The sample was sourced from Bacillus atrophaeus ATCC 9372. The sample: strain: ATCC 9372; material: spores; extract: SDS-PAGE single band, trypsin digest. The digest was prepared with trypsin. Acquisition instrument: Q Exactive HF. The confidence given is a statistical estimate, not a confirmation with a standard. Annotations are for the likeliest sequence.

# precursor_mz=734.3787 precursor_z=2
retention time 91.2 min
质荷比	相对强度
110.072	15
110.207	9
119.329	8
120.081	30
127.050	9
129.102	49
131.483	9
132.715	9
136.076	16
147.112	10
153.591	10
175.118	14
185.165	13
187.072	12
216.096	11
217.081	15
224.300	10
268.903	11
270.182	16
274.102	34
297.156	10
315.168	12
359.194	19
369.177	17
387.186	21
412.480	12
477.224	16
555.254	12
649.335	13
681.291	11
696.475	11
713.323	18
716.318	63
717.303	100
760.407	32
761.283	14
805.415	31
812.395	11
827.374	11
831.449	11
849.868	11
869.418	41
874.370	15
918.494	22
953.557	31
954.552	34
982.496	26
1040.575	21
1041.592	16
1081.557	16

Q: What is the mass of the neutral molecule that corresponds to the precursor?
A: The expression (m/z − 1.00728) × 2 evaluates to 1466.743 Da.

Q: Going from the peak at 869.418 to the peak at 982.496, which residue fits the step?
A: With a residue mass of 113.084, leucine or isoleucine (L/I) matches the gap of 113.078.

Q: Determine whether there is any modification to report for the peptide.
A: Yes. To report: oxidation on M12.

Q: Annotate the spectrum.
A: 147.11 = y1 +K, 555.25 = y4 +NM[Oxidation]F, 713.32 = y6 +GT, 812.40 = y7 +V, 869.42 = y8 +G, 982.50 = y9 +L, 1081.56 = y10 +V, 217.08 = b2 +SE, 274.10 = b3 +G, 387.19 = b4 +L, 129.10 = y1-H2O, 805.42 = y8-CH4SO, 918.49 = y9-CH4SO, 369.18 = b4-H2O, 120.08 = imm. F

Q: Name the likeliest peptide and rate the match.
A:
#1 SEGLVLGVGTNM[Oxidation]FK [very high]

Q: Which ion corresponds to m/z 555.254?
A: That peak, m/z 555.254, is y4: the last 4 residues (NMFK), charge 1+.

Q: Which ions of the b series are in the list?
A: b2, b3 and b4.